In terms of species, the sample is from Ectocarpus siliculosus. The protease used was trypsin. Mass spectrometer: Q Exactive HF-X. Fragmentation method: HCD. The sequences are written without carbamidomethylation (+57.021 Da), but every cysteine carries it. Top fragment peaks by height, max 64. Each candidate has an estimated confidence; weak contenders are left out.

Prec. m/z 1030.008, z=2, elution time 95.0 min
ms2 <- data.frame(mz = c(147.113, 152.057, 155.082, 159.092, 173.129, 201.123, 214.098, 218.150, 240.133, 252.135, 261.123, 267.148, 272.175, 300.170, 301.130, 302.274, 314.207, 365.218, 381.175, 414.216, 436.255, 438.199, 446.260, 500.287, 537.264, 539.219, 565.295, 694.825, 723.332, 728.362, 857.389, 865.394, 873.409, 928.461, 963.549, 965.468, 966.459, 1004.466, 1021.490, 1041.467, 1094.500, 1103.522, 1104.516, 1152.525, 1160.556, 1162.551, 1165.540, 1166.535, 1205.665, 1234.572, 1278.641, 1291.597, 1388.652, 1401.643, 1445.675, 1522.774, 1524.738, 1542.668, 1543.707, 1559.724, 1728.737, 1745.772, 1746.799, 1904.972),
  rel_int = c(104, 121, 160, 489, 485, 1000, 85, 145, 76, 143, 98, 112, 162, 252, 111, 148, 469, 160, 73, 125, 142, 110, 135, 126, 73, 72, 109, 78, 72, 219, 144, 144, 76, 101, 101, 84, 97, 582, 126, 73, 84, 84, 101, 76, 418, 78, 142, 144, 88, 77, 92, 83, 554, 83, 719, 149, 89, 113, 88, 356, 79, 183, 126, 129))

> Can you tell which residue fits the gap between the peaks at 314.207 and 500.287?
Here the gap is 186.080, a match for tryptophan (W) with its residue mass of 186.079.

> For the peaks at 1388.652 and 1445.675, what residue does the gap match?
The residue matching the gap of 57.023 is glycine (G), residue mass 57.021.

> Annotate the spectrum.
[(147.113, "y1"), (155.082, "internal-GP"), (159.092, "imm(W)"), (173.129, "a2"), (201.123, "b2"), (218.150, "y2"), (272.175, "internal-IW-CO"), (300.170, "internal-IW"), (301.130, "internal-WN"), (314.207, "b3"), (365.218, "y3"), (436.255, "y4"), (500.287, "b4"), (565.295, "y5"), (694.825, "y12 2+"), (723.332, "y13 2+"), (728.362, "y6"), (857.389, "y7"), (873.409, "y15 2+"), (1004.466, "y8"), (1021.490, "parent-NH3 2+"), (1103.522, "y9"), (1104.516, "y9 isotope"), (1160.556, "y10"), (1291.597, "y11"), (1388.652, "y12"), (1445.675, "y13"), (1542.668, "y14-NH3"), (1559.724, "y14"), (1745.772, "y15")]

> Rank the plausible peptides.
1. TVIWNGPMGVFEYEAFAK [confident, 99%]

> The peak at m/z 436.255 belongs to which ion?
m/z 436.255, ion y4, the last 4 residues (AFAK), charge 1+.